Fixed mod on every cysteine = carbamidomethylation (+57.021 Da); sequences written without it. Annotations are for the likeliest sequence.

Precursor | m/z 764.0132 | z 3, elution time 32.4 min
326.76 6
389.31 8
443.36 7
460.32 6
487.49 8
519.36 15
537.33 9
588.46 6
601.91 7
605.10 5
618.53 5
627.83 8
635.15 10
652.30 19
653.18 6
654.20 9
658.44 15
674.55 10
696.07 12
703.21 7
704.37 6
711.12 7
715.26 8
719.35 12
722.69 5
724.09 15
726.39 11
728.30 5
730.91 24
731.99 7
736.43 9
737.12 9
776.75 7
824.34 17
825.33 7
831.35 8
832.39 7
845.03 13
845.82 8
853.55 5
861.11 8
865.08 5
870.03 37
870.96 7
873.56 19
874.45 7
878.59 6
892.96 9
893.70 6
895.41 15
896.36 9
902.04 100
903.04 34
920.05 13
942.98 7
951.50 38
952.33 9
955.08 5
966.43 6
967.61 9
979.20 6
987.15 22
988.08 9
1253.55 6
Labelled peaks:
902.04 → y19^2
951.50 → y20^2
987.15 → y21^2
652.30 → y5
873.56 → y18^2
824.34 → y7
658.44 → y21^3
895.41 → y8
519.36 → y10^2 or y4-H2O
845.03 → y17^2
719.35 → y15^2
696.07 → y22^3
896.36 → y8 13C
892.96 → y19-H2O^2
537.33 → y4
389.31 → b4
825.33 → y7 13C
326.76 → y5^2
653.18 → y5 13C
460.32 → a5
966.43 → y9
1253.55 → b14
853.55 → b9
Peptide: FGLAVGGHNGNGGDAAAGDDSM[+15.9949]RK (secure, 99%)
Molecular formula: C92H144N32O35S; Theoretical neutral mass: 2289.0193 Da; Precursor mass error: -0.6 ppm; Bonds covered: 13 of 23; Order not fixed by the main ion series: F1-G2, H8-N9, G10-D14, G18-D19, S21-K24

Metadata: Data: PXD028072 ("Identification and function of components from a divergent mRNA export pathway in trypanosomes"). The sample was prepared from Trypanosoma cruzi Dm28c. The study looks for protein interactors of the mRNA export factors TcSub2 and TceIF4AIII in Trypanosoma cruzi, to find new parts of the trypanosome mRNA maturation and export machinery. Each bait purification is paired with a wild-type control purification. Sample conditions: strain: Dm28c; treatment: pull-down bait TcSub2. Protein digestion was performed with trypsin. Instrument used: LTQ Orbitrap XL ETD. Low-resolution MS/MS; allow 0.5 m/z on fragment masses.